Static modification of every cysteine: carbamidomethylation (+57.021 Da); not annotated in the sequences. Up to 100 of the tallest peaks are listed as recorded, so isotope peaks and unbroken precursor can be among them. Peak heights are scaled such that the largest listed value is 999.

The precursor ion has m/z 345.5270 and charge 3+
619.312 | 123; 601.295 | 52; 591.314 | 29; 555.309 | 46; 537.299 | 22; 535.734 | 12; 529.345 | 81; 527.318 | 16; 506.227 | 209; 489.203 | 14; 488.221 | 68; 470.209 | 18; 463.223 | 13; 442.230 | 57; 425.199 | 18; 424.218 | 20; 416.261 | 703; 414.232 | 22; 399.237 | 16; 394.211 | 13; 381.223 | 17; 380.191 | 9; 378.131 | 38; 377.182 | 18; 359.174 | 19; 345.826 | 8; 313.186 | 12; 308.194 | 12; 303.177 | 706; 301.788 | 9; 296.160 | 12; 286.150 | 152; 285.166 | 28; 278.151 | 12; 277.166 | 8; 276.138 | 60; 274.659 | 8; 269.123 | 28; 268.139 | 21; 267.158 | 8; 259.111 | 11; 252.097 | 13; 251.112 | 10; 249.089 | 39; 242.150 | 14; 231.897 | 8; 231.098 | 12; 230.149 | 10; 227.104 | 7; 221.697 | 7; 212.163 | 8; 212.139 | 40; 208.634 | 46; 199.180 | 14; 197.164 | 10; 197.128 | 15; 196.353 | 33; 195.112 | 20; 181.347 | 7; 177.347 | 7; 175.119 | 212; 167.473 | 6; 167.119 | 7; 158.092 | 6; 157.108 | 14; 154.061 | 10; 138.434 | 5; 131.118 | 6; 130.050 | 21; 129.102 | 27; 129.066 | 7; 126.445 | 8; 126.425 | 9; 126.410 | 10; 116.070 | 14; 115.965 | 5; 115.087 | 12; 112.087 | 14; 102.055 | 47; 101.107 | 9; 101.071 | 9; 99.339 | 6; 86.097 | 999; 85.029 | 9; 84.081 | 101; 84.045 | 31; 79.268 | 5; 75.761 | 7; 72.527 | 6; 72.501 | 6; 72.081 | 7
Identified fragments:
- 175.119: y(1)
- 303.177: y(2)
- 416.261: y(3)
- 208.634: y(3)++
- 529.345: y(4)
- 276.138: b(2)
- 377.182: b(3)
- 506.227: b(4)
- 619.312: b(5)
- 157.108: y(1)-H2O
- 158.092: y(1)-NH3
- 285.166: y(2)-H2O
- 286.150: y(2)-NH3
- 399.237: y(3)-NH3
- 212.139: b(2)-CH4SO
- 259.111: b(2)-NH3
- 313.186: b(3)-CH4SO
- 359.174: b(3)-H2O
- 442.230: b(4)-CH4SO
- 488.221: b(4)-H2O
- 489.203: b(4)-NH3
- 555.309: b(5)-CH4SO
- 601.295: b(5)-H2O
- 101.107: a(1)
- 591.314: a(5)
- 231.098: int(TE)
- 242.150: int(IQ)
- 249.089: int(M[+15.9949]T)
- 378.131: int(M[+15.9949]TE)
- 84.045: E-H2O immonium
- 84.081: K-NH3 immonium
- 86.097: L/I immonium
- 101.071: Q immonium
- 102.055: E immonium
- 112.087: R-NH3 immonium
Peptide candidates:
1. KM[+15.9949]TEIIQR (very strong)
Modified residues: oxidation on M2
Calculated monoisotopic mass: 1033.5590 Da
Explained intensity: 86%
Bond coverage: 6 of 7
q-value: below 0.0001
Species: Sordaria macrospora
Precursor neutral mass: 1033.559 Da
Residues the ladder does not order: K1-M2

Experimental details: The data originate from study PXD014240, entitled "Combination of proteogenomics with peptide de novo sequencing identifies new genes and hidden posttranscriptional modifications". Material from Sordaria macrospora was analysed. The sample: strain: R19027 (wild type); genotype: wild type; genome: PRJNA391581; material: mycelium; time: 7 days; medium: BMM liquid medium; method: trypsin digestion, pH 8. Peptides were produced with trypsin as the protease.